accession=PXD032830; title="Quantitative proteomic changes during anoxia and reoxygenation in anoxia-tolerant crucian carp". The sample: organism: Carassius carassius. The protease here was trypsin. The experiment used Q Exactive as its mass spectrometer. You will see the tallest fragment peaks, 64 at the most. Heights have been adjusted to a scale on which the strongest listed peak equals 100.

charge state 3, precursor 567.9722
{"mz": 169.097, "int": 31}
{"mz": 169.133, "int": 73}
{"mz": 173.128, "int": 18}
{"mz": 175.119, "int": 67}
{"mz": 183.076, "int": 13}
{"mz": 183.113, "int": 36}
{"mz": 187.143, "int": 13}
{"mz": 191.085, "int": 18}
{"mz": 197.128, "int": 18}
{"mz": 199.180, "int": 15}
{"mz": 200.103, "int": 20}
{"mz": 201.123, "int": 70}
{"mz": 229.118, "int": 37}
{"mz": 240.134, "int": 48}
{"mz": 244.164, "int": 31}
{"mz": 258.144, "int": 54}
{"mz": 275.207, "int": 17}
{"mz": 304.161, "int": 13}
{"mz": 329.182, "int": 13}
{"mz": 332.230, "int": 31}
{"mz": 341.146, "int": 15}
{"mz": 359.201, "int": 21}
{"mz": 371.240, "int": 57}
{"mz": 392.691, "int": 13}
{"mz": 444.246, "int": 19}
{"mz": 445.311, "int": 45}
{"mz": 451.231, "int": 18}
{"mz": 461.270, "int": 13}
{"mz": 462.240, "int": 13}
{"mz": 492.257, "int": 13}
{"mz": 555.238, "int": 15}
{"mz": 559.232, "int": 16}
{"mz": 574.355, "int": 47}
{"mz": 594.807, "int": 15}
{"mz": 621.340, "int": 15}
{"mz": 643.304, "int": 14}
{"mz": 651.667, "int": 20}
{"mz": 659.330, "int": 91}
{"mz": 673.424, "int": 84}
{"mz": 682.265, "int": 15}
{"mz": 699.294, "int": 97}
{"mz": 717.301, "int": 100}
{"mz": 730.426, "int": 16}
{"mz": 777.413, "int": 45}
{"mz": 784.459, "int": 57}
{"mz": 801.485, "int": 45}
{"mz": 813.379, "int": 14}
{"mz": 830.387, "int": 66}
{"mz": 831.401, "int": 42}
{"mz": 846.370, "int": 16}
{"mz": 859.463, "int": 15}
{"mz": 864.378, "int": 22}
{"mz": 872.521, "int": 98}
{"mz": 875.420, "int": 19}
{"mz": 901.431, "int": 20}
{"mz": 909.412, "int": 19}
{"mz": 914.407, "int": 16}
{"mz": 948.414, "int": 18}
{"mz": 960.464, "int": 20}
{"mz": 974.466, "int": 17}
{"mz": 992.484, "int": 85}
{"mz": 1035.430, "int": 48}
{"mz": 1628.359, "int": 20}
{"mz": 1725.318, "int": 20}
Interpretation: KEADDGTLAQVELGKK
Conf.: very strong
Mods: none
Error: +0.2 ppm
Share of listed intensity explained: 46%
Bond coverage: 11 of 15
Measured neutral mass: 1700.895 Da
Order not fixed by the main ion series: K1-E2, G6-T7
Annotation: 200.103 [AQ internal]; 201.123 [VE-CO internal]; 229.118 [VE internal]; 240.134 [b2-H2O]; 258.144 [b2]; 275.207 [y2]; 329.182 [b3]; 332.230 [y3]; 445.311 [y4]; 559.232 [b5]; 574.355 [y5]; 621.340 [y12-NH3(2+)]; 673.424 [y6]; 699.294 [b7-H2O]; 717.301 [b7]; 784.459 [y7-NH3]; 801.485 [y7]; 830.387 [b8]; 872.521 [y8]; 901.431 [b9]